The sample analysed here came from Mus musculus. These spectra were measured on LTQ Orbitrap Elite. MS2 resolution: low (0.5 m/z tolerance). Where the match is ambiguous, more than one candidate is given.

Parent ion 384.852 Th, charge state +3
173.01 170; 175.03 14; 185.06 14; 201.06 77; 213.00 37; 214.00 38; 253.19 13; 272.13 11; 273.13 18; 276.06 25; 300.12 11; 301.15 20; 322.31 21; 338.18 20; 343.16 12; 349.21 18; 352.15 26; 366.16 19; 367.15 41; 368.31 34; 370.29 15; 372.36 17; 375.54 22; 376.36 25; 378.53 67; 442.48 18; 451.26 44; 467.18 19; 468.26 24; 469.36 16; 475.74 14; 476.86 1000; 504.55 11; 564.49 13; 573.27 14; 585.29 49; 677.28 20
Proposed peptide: not identified
Precursor neutral mass: 1151.534 Da